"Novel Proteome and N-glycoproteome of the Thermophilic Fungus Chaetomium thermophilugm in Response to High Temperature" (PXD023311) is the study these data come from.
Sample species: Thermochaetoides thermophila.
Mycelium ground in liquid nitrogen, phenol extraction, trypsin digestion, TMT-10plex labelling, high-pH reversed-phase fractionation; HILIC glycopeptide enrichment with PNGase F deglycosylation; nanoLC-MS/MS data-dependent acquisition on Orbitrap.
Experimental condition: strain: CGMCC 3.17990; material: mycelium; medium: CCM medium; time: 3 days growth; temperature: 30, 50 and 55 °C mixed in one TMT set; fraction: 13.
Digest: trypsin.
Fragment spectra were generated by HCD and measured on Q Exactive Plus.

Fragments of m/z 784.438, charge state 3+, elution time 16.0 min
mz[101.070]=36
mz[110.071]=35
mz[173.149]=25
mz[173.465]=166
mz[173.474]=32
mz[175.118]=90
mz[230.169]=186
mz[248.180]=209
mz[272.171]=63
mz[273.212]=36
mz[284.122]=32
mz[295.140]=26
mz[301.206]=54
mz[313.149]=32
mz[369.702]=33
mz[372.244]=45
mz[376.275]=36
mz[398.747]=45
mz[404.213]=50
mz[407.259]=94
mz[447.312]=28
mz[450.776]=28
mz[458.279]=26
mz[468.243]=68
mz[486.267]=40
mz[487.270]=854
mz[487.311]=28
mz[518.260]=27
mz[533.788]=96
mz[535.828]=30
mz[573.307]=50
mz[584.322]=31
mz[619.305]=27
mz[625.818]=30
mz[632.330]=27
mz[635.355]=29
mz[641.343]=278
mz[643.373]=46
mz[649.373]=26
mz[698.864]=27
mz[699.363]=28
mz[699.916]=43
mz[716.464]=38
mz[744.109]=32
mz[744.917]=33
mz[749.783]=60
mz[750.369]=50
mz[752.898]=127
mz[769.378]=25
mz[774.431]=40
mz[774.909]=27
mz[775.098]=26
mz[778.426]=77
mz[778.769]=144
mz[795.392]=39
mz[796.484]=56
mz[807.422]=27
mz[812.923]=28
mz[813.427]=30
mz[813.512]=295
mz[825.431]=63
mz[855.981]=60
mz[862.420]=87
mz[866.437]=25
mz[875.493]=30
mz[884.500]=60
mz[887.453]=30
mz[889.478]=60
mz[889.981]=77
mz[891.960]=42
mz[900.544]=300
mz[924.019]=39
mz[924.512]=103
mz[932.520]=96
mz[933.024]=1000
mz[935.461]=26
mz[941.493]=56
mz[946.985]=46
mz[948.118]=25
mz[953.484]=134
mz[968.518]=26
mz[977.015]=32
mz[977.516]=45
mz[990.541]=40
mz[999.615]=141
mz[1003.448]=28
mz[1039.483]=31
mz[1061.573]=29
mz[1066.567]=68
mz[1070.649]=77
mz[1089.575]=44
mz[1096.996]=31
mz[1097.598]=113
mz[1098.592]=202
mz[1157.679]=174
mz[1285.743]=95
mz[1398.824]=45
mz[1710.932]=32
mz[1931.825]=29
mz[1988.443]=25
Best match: (tmt)-AADPGPSQLQSAVSPPSK(tmt)R (confidence 99%)
Formula: C96[13C]8H173N27[15N]2O32 | Cleavages seen: 15 of 18 | Species: Chaetomium thermophilum | Order not fixed by the main ion series: P6-S7, P16-K18
Peaks accounted for: [(101.07, "immonium Q"), (175.12, "y1"), (230.17, "tag ion"), (273.21, "a1"), (284.12, "internal-ADP"), (295.14, "internal-PSQ-H2O"), (301.21, "b1"), (313.15, "internal-PSQ"), (372.24, "b2"), (398.75, "y5-NH3++"), (407.26, "y5++"), (450.78, "y6++"), (487.27, "b3"), (535.83, "y8++"), (584.32, "b4"), (641.34, "b5"), (643.37, "y10++"), (699.92, "y11++"), (716.46, "y4"), (778.77, "parent-NH3+++"), (796.48, "y5-NH3"), (807.42, "b7-H2O"), (813.51, "y5"), (825.43, "b7"), (855.98, "y14++"), (875.49, "y15-H2O++"), (884.50, "y15++"), (900.54, "y6"), (924.02, "y16-H2O++"), (924.51, "y16-NH3++"), (933.02, "y16++"), (953.48, "b8"), (990.54, "y17++"), (999.62, "y7"), (1066.57, "b9"), (1070.65, "y8"), (1157.68, "y9"), (1285.74, "y10"), (1398.82, "y11")]